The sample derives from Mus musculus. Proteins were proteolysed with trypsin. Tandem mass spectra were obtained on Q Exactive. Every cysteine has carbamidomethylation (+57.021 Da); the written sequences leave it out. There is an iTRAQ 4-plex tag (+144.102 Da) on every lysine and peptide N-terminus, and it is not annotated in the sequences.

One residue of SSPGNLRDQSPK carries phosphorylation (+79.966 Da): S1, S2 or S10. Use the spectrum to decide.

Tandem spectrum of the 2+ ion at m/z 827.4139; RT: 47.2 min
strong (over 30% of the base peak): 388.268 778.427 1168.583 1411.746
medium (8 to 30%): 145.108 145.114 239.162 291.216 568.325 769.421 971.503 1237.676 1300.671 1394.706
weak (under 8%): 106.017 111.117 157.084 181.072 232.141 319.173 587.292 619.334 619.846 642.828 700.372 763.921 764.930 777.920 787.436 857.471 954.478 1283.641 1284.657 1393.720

With the modification at S10, the peptide reads SSPGNLRDQS[Phospho]PK. Evidence: b2 at 319.173, b5 at 587.292 and b8 at 971.503. Fits S10. Does not fit S2. Ion evidence (b2 at 319.173, b5 at 587.292 and b8 at 971.503) fits S10, not S1.

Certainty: secure
Fragment annotation: 145.108 (tag ion), 232.141 (b1), 291.216 (y1), 319.173 (b2), 388.268 (y2), 587.292 (b5), 700.372 (b6), 778.427 (parent-H3PO4++), 954.478 (b8-NH3), 971.503 (b8), 1168.583 (b10-H3PO4), 1237.676 (y10-H3PO4)